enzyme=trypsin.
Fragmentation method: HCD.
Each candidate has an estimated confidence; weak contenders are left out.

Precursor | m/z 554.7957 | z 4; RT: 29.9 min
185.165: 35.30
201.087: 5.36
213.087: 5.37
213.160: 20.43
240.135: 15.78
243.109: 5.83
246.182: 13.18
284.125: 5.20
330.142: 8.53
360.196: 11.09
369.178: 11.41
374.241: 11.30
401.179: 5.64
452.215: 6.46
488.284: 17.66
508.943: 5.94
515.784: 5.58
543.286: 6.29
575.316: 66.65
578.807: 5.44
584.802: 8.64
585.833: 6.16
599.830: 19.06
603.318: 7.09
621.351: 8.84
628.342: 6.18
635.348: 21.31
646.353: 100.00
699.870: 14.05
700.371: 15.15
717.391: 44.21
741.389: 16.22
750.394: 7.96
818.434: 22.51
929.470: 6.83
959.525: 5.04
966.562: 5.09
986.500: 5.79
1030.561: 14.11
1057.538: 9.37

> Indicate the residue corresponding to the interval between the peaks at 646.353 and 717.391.
The residue mass of alanine (A) is 71.037, which matches the gap of 71.038.

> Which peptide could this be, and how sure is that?
LVM(ox)KDDKIAPAAETAASNGAVK - 99%

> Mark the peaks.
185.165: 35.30 a2
201.087: 5.36 int. AE
213.087: 5.37 ?
213.160: 20.43 b2
240.135: 15.78 int. APA
243.109: 5.83 int. NGA
246.182: 13.18 y2
284.125: 5.20 ?
330.142: 8.53 int. ASNG
360.196: 11.09 b3
369.178: 11.41 int. PAAE
374.241: 11.30 y4
401.179: 5.64 ?
452.215: 6.46 ?
488.284: 17.66 ?
508.943: 5.94 ?
515.784: 5.58 b9++
543.286: 6.29 ?
575.316: 66.65 y6
578.807: 5.44 ?
584.802: 8.64 y13-H2O++
585.833: 6.16 ?
599.830: 19.06 b11++
603.318: 7.09 b5
621.351: 8.84 ?
628.342: 6.18 y7-H2O
635.348: 21.31 b12++
646.353: 100.00 y7
699.870: 14.05 b13++
700.371: 15.15 b13++ isotope
717.391: 44.21 y8
741.389: 16.22 b14-H2O++
750.394: 7.96 b14++
818.434: 22.51 y9
929.470: 6.83 y10-H2O
959.525: 5.04 b8
966.562: 5.09 b9-CH4SO
986.500: 5.79 ?
1030.561: 14.11 b9
1057.538: 9.37 ?